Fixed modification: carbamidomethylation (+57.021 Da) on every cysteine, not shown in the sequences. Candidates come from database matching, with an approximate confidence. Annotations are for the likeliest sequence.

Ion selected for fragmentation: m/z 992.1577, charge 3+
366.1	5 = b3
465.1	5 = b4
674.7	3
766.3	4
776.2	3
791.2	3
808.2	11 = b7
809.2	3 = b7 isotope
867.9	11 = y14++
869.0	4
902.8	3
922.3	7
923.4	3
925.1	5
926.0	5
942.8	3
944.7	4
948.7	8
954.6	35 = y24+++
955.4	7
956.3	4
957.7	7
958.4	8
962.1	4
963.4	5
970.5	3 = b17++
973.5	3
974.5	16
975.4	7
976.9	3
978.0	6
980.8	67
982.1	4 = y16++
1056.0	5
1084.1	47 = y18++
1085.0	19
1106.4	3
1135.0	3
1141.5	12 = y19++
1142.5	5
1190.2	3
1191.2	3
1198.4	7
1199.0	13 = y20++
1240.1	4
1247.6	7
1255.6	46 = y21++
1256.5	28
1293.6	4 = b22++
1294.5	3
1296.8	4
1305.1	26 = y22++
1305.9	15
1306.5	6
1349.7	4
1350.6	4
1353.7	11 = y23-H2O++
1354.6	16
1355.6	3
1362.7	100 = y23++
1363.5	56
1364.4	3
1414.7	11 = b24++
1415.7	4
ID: LHDVNNDGFLDEQELEALFTRELEK
ID confidence: very strong, 99%
PTMs: none
Formula: C130H200N34O46
Theoretical neutral mass: 2973.4356 Da
Share of listed intensity explained: 47%
Cleavages seen: 12 of 24
Taxon: Mus musculus
Measured neutral mass: 2973.451 Da

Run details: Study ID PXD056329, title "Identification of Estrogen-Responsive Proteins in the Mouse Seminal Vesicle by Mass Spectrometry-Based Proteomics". This sample is of Mus musculus origin. Recorded for this sample: strain: CD-1; material: seminal vesicle; health: orchidectomized; treatment: vehicle (corn oil); time: 5 days daily injection, 24 h after last dose. Enzyme used for proteolysis: trypsin. Data were collected on LTQ Orbitrap Velos. The fragment scans are low resolution (about ±0.5 m/z).